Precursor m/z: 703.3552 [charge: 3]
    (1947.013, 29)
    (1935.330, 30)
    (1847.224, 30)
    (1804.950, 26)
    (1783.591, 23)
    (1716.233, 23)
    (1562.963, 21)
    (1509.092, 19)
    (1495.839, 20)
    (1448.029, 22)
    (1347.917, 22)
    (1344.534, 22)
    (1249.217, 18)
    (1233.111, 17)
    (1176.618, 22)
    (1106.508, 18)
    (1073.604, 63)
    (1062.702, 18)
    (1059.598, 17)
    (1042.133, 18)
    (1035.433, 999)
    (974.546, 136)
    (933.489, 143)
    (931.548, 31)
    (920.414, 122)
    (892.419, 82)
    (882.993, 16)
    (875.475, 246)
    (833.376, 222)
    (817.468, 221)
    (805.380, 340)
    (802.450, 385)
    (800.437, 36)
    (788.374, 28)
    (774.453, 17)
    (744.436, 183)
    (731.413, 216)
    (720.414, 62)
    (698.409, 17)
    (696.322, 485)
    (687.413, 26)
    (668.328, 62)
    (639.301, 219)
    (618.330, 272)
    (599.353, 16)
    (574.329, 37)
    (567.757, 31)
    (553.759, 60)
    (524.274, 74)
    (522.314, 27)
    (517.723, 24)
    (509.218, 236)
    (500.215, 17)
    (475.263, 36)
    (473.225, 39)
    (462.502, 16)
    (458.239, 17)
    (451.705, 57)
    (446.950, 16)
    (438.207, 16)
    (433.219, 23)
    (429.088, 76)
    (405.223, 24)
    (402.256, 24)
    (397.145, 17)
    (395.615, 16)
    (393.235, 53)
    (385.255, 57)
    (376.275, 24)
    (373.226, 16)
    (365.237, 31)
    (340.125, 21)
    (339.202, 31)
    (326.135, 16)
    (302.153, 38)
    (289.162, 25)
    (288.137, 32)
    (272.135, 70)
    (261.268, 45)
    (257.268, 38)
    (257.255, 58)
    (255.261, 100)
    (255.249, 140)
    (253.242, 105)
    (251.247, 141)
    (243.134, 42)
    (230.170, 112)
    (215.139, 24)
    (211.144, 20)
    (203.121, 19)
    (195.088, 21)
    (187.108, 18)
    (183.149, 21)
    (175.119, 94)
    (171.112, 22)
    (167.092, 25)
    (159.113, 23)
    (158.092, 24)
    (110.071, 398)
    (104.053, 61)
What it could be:
#1 [+229.1629]-YMN[+0.9840]GHSDVVMGLVSVNR - very strong, 99%
Monoisotopic mass: 2107.0393 Da
Precursor error: +2.1 ppm
Cleavages seen: 15 of 16
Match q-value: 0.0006
Source protein: Cystathionine gamma-lyase (A0A3Q2CUV2)
Stretches of unproven order: S14-V15
Fragment matches: imm M 104.05, imm H 110.07, y1-NH3 158.09, internal VS-CO 159.11, internal GH-CO 167.09, internal GL 171.11, y1 175.12, internal VS 187.11, internal GH 195.09, tag ion 230.17, y2-NH3 272.14, internal VMG 288.14, y2 289.16, internal MGL 302.15, internal HSD 340.13, a1 365.24, b1 393.24, internal N[+0.9840]GHS 397.15, b6-H2O++ 451.71, y4-NH3 458.24, y4 475.26, b7-H2O++ 509.22, b2 524.27, b8++ 567.76, y5 574.33, b3 639.30, a4 668.33, y6 687.41, b4 696.32, y7 744.44, a5 805.38, b5 833.38, y8 875.48, a6 892.42, b6 920.41, y9 974.55, b7 1035.43, y10 1073.60

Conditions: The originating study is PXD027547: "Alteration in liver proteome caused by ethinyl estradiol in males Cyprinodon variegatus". Source species: Cyprinodon variegatus. Conditions of this sample: run type: fraction series; material: liver; sex: male; TMT mix: 5 ethinyl estradiol 100 ng/L pools and 5 solvent control (DMSO) pools; time: 7 days exposure. Digestion: trypsin. The instrument was LTQ Orbitrap Elite.